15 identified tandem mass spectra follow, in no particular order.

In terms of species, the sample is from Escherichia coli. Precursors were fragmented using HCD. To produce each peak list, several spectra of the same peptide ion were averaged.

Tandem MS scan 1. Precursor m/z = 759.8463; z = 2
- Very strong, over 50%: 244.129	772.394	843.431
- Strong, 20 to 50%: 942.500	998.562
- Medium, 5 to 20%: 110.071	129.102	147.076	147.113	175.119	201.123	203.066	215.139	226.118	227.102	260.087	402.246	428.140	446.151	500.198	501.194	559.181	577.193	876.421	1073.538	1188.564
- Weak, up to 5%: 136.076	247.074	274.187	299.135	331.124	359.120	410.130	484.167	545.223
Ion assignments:
- y1, 175.119
- y2, 274.187
- y4, 402.246
- y8, 772.394
- y9, 843.431
- y10, 942.500
- y11, 1073.538
- y12, 1188.564
- b2, 203.066
- b3, 260.087
- b4, 331.124
- b5, 446.151
- b6, 577.193
- b5-H2O, 428.140
- b6-H2O, 559.181
- int DM, 247.074
- int DGAD, 359.120
Top candidate: SDGADMVAPSGEGAVR (0.99)
Elemental formula: C60H99N19O25S
Intensity explained: 62%
Bonds covered: 10 of 15

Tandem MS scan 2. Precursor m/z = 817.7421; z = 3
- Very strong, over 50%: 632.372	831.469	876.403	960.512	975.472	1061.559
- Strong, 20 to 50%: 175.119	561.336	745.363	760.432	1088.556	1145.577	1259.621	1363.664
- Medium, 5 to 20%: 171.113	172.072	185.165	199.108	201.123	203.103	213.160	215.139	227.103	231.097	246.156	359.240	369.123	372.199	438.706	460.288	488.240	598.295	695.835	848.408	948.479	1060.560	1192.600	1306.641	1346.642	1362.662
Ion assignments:
- y1, 175.119
- y2, 246.156
- y3, 359.240
- y4, 460.288
- y5, 561.336
- y6, 632.372
- y7, 760.432
- y8, 831.469
- y9, 960.512
- y10, 1061.559
- y11, 1192.600
- y12, 1306.641
- y13, 1363.664
- b4, 372.199
- b6, 598.295
- b7, 745.363
- b8, 876.403
- b8++, 438.706
- b9, 975.472
- b9++, 488.240
- b10, 1088.556
- b11, 1145.577
- b12, 1259.621
- b13++, 695.835
- y13-NH3, 1346.642
- a8, 848.408
- a10, 1060.560
- int IG, 171.113
- int GN, 172.072
- int VI-CO, 185.165
- int PE-CO, 199.108
- int TT, 203.103
- int VI, 213.160
- int TL, 215.139
- int PE, 227.103
- int TE, 231.097
Top candidate: SGARPEFMVIGNMTEAQATTLAR (0.99)
Elemental formula: C103H171N31O34S2
Intensity explained: 96%
Bonds covered: 18 of 22

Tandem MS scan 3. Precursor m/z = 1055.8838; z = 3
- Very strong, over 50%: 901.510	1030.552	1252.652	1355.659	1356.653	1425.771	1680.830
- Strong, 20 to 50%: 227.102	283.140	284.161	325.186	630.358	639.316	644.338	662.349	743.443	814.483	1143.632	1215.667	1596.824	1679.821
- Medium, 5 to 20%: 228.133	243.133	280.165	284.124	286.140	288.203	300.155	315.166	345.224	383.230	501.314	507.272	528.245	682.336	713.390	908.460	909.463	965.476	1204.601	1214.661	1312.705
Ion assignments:
- y4, 501.314
- y5, 630.358
- y6, 743.443
- y7, 814.483
- y8, 901.510
- y9, 1030.552
- y10, 1143.632
- y13, 1425.771
- y13++, 713.390
- y15, 1596.824
- y23++, 1252.652
- b6, 662.349
- y9-NH3++, 507.272
- b3-H2O, 284.161
- b4-H2O, 383.230
- b6-H2O, 644.338
- int NI, 228.133
- int LE, 243.133
- int PNA, 283.140
- int TVN, 315.166
Top candidate: SLTVNFPPGPWPLYGNPNALESALENIVR (0.90)
Elemental formula: C146H221N37O42
Intensity explained: 50%
Bonds covered: 10 of 28

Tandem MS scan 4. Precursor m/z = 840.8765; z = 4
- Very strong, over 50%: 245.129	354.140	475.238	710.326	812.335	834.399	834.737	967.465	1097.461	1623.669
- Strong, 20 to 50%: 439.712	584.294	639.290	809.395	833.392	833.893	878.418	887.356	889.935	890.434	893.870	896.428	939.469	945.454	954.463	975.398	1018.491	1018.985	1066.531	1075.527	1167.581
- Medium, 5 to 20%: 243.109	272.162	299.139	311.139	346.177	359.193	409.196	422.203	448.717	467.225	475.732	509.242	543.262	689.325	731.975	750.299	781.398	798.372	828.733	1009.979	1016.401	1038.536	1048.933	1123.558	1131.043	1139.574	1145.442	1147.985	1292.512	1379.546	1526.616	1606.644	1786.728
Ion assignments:
- y3, 475.238
- y5, 750.299
- y6, 887.356
- y7, 1016.401
- y8, 1145.442
- y9, 1292.512
- y10, 1379.546
- y11, 1526.616
- y12, 1623.669
- y12++, 812.335
- y13, 1786.728
- y13++, 893.870
- y14++, 975.398
- y15++, 1048.933
- y16++, 1097.461
- y16+++, 731.975
- y17++, 1147.985
- b5, 639.290
- b6, 710.326
- b7, 809.395
- b8, 896.428
- b8++, 448.717
- b9, 967.465
- b10, 1066.531
- b11, 1167.581
- b11++, 584.294
- y12-NH3, 1606.644
- b5-H2O++, 311.139
- b8-H2O, 878.418
- b8-H2O++, 439.712
- a7, 781.398
- a9, 939.469
- a10, 1038.536
- a11, 1139.574
- int PF, 245.129
- int AVT, 272.162
- int TPF, 346.177
- int SAVT, 359.193
- int TPFY, 509.242
Top candidate: RYGFDAVSAVTPFYYPFSFEEHC[Carbamidomethyl]DHYR (0.99)
Elemental formula: C157H206N38O44S
Intensity explained: 63%
Bonds covered: 19 of 26

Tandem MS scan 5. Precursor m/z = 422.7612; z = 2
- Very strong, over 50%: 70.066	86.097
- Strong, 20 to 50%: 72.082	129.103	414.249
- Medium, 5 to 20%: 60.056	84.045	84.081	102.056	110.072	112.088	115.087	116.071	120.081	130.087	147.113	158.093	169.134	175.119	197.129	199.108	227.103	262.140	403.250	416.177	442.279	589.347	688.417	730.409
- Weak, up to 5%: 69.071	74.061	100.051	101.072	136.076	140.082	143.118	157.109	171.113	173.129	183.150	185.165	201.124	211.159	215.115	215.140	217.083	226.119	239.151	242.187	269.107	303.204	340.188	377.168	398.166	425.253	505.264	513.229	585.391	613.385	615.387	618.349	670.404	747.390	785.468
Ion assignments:
- y1, 175.119
- y4, 442.279
- y5, 589.347
- y6, 688.417
- b3, 403.250
- b5, 613.385
- b6, 670.404
- y1-H2O, 157.109
- y1-NH3, 158.093
- y2-NH3, 215.115
- y4-NH3, 425.253
- b2-NH3, 239.151
- a5, 585.391
- p-NH3++, 414.249
- int IG-CO, 143.118
- int IG, 171.113
- Imm-P, 70.066
- Imm-V, 72.082
- Imm-L/I, 86.097
- Imm-R-NH3, 112.088
- Imm-F, 120.081
Top candidate: RVFPIGR (0.99)
Elemental formula: C39H65N13O8
Intensity explained: 54%
Bonds covered: 5 of 6

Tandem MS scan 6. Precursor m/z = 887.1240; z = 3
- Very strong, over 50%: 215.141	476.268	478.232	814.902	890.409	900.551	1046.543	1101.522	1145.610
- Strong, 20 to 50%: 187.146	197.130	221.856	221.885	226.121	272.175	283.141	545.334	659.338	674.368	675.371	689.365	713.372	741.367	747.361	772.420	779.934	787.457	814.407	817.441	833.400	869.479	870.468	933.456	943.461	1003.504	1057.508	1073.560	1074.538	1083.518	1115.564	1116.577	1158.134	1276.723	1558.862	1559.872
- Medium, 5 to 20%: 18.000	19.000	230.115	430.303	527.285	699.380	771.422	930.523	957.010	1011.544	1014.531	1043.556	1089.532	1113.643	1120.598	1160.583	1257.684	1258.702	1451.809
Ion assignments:
- y3++, 187.146
- y4, 430.303
- y5, 545.334
- y6, 674.368
- y7, 787.457
- y8, 900.551
- y10, 1113.643
- y11, 1276.723
- y14, 1558.862
- y14++, 779.934
- b7, 699.380
- b8, 814.407
- b9, 943.461
- b11, 1101.522
- b21++, 1115.564
- y11-H2O, 1258.702
- y14-NH3++, 771.422
- b11-H2O, 1083.518
- int PGQ, 283.141
- y14 isotope, 1559.872
Top candidate: RGSVAIDDEGTPGQYNVLIEN[Deamidated]GILK (0.99)
Elemental formula: C115H187N31O41
Intensity explained: 31%
Bonds covered: 12 of 24

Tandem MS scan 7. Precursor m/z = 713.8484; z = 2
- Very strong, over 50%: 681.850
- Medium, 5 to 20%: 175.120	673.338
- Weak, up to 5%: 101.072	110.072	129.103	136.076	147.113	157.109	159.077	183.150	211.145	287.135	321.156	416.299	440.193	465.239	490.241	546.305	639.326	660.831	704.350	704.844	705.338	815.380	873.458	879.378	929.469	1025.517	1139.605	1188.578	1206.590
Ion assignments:
- y1, 175.120
- b4, 490.241
- b8, 879.378
- b8++, 440.193
- y1-H2O, 157.109
- y2-NH3, 321.156
- y8-CH4SO, 873.458
- y11-CH4SO, 1206.590
- b8-CH4SO, 815.380
- b10-CH4SO, 1025.517
- b11-CH4SO, 1188.578
- p-CH4SO++, 681.850
- p-H2O++, 704.844
- p-NH3++, 705.338
- Imm-Q, 101.072
- Imm-Y, 136.076
Top candidate: RGFEGGQM[Oxidation]PLYR (0.90)
Elemental formula: C62H95N19O18S
Intensity explained: 78%
Bonds covered: 3 of 11

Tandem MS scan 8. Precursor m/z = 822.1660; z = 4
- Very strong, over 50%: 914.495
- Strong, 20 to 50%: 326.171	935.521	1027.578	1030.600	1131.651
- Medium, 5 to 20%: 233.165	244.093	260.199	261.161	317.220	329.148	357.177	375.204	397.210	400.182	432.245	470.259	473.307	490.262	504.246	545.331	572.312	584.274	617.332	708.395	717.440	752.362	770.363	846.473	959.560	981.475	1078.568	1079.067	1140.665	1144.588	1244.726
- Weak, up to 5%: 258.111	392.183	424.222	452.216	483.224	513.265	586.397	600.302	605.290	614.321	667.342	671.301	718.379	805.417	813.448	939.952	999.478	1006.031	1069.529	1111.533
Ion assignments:
- y3, 317.220
- y4, 432.245
- y5, 545.331
- y6, 708.395
- y8, 935.521
- y20++, 1078.568
- b6, 584.274
- b7, 671.301
- b8, 770.363
- b10, 999.478
- y7-NH3, 805.417
- y9-H2O, 1030.600
- y10-H2O, 1131.651
- y18-NH3++, 1006.031
- b5-NH3, 452.216
- b8-H2O, 752.362
- b10-H2O, 981.475
- int PLD, 326.171
- int YID, 392.183
- y20++ isotope, 1079.067
Top candidate: SGNPLDSVTQMGAQVSHGQLETILNYIDIGK (0.90)
Elemental formula: C141H229N39O49S
Intensity explained: 36%
Bonds covered: 10 of 30

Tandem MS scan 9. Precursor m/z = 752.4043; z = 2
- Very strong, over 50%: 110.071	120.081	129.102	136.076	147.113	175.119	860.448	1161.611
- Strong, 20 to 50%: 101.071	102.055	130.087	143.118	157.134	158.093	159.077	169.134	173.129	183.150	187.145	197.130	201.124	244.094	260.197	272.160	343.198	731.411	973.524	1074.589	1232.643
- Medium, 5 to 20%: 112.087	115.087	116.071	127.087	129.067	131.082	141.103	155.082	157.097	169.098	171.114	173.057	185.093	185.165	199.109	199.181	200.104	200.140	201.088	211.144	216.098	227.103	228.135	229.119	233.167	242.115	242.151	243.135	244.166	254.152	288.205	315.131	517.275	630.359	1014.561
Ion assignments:
- y1, 175.119
- y5, 517.275
- y6, 630.359
- y7, 731.411
- y8, 860.448
- y9, 973.524
- y10, 1074.589
- y11, 1161.611
- y12, 1232.643
- b2, 159.077
- b3, 272.160
- b4, 343.198
- y1-NH3, 158.093
- b3-H2O, 254.152
- a2, 131.082
- a3, 244.166
- Imm-E, 102.055
- Imm-R-NH3, 112.087
Top candidate: SALASTIETLAAAER (0.99)
Elemental formula: C63H110N18O24
Intensity explained: 37%
Bonds covered: 10 of 14

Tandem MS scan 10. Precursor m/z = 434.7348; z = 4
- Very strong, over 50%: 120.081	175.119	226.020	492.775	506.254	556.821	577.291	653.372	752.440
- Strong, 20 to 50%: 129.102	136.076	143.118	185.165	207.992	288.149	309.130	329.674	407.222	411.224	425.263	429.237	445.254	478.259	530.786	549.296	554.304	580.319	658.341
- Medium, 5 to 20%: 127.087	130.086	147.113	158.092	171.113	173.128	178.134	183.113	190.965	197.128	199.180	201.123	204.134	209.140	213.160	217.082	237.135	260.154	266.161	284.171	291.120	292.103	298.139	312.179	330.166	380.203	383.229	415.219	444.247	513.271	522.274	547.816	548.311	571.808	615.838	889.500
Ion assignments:
- y1, 175.119
- y2, 312.179
- y3, 425.263
- y4, 554.304
- y5, 653.372
- y6, 752.440
- y7, 889.500
- y7++, 445.254
- y9++, 530.786
- y10++, 580.319
- y11++, 615.838
- b2, 288.149
- b4, 506.254
- b5, 577.291
- y1-NH3, 158.092
- y9-NH3++, 522.274
- y10-NH3++, 571.808
- b6-H2O++, 329.674
- a2, 260.154
- a3, 407.222
- a4, 478.259
- a5, 549.296
- int AV-CO, 143.118
- int AV, 171.113
- int HV-CO, 209.140
- int HV, 237.135
- int GNH, 309.130
- Imm-F, 120.081
Top candidate: RMFAAVGNHVVELHR (0.99)
Elemental formula: C76H122N26O19S
Intensity explained: 56%
Bonds covered: 11 of 14

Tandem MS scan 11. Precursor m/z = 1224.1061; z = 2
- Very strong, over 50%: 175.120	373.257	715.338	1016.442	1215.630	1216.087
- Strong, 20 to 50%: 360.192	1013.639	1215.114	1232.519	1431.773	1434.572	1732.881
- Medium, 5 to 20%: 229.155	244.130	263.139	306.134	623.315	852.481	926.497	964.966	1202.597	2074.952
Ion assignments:
- y1, 175.120
- y3, 373.257
- y9, 1013.639
- y13, 1431.773
- y15, 1732.881
- b6, 715.338
- b8, 1016.442
- b10, 1232.519
- b12, 1434.572
- b18, 2074.952
- p-H2O++, 1215.114
- p-H2O++ isotope, 1215.630
Top candidate: RENLSDWDTDSDVLSLLDVVR (0.90)
Elemental formula: C104H167N29O39
Intensity explained: 76%
Bonds covered: 6 of 20

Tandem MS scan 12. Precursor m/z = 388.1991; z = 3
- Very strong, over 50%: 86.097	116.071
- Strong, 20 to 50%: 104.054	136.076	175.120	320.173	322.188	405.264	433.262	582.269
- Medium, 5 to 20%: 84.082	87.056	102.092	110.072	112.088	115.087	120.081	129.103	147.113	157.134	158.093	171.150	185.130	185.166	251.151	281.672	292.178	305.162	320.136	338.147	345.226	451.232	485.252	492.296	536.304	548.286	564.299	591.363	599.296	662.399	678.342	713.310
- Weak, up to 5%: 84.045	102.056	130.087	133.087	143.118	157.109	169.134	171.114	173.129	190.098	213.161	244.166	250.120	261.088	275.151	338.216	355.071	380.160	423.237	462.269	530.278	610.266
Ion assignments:
- y1, 175.120
- y2, 322.188
- y3, 485.252
- y4, 599.296
- b2, 320.173
- b3, 433.262
- b4, 564.299
- b5, 678.342
- y1-H2O, 157.109
- y1-NH3, 158.093
- y2-NH3, 305.162
- y4-NH3, 582.269
- y5-NH3, 713.310
- a2, 292.178
- a3, 405.264
- a4, 536.304
- Imm-L/I, 86.097
- Imm-N, 87.056
- Imm-M, 104.054
- Imm-R-NH3, 112.088
- Imm-F, 120.081
- Imm-Y, 136.076
Top candidate: RYLMNYFR (0.99)
Elemental formula: C54H79N15O12S
Intensity explained: 55%
Bonds covered: 6 of 7

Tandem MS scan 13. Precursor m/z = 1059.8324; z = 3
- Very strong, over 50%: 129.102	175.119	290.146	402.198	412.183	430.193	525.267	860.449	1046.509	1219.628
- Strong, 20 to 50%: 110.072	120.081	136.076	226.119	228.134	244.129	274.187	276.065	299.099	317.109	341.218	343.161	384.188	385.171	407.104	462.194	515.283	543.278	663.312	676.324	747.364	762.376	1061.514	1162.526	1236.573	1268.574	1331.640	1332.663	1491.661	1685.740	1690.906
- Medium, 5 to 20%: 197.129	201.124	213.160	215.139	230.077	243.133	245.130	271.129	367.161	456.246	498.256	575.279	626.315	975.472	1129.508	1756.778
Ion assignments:
- y1, 175.119
- y2, 290.146
- y4, 462.194
- y5, 575.279
- y6, 676.324
- y7, 747.364
- y8, 860.449
- y9, 975.472
- y10, 1046.509
- y13, 1331.640
- y14, 1491.661
- y16, 1685.740
- y17, 1756.778
- y24++, 1268.574
- b4, 317.109
- b5, 430.193
- b6, 543.278
- y24-CH4SO++, 1236.573
- b4-H2O, 299.099
- b5-H2O, 412.183
- b6-H2O, 525.267
- a5, 402.198
- a6, 515.283
- int TL-H2O, 197.129
- int VT, 201.124
- int LV, 213.160
- int TL, 215.139
- int GGL, 228.134
- int DGG, 230.077
- int GGLL, 341.218
- int DGGL, 343.161
- Imm-H, 110.072
- Imm-F, 120.081
- y13 isotope, 1332.663
Top candidate: SDGGLLVTLAEM[Oxidation]AFAGHC[Carbamidomethyl]GIDADIATLGDDR (0.99)
Elemental formula: C133H213N37O49S2
Intensity explained: 66%
Bonds covered: 17 of 30

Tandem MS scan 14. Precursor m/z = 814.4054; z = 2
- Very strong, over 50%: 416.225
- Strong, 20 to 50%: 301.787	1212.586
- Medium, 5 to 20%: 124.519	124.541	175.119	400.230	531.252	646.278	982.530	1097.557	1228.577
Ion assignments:
- y1, 175.119
- y4, 416.225
- y5, 531.252
- y6, 646.278
- y12, 1228.577
- b4, 400.230
- b10, 982.530
- b11, 1097.557
- b12, 1212.586
Top candidate: SGVRPLVASDDDPSGR (0.90)
Elemental formula: C66H110N22O26
Intensity explained: 84%
Bonds covered: 5 of 15

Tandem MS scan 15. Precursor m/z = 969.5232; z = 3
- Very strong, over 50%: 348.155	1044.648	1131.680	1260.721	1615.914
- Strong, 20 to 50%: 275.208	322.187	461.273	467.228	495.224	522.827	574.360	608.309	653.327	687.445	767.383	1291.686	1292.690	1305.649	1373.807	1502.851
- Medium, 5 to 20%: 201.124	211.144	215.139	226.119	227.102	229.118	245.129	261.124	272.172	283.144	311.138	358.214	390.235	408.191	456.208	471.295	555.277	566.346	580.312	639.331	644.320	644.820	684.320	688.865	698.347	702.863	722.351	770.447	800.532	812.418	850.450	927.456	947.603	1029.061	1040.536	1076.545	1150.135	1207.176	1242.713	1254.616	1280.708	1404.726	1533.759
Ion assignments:
- y2, 275.208
- y3, 390.235
- y4, 461.273
- y5, 574.360
- y6, 687.445
- y7, 800.532
- y8, 947.603
- y9, 1044.648
- y9++, 522.827
- y10, 1131.680
- y10++, 566.346
- y11, 1260.721
- y12, 1373.807
- y13, 1502.851
- y19++, 1029.061
- y21++, 1150.135
- b3, 348.155
- b4, 495.224
- b5, 608.309
- b6, 722.351
- b7, 850.450
- b9, 1076.545
- b12, 1305.649
- b12++, 653.327
- b13, 1404.726
- b13++, 702.863
- b14, 1533.759
- b14++, 767.383
- y11-H2O, 1242.713
- b12-H2O++, 644.320
- b12-NH3++, 644.820
- a4, 467.228
- a5, 580.312
- int VE-CO, 201.124
- int PE, 227.102
- int VE, 229.118
- int PF, 245.129
- int PY, 261.124
- int YF-CO, 283.144
- int YF, 311.138
- int PFI, 358.214
- int PYF, 408.191
- int PETGA, 456.208
- int PFIL, 471.295
- int PETGAV, 555.277
Top candidate: SPYFINKPETGAVELESPFILLADKK (0.99)
Elemental formula: C136H212N30O40
Intensity explained: 74%
Bonds covered: 19 of 25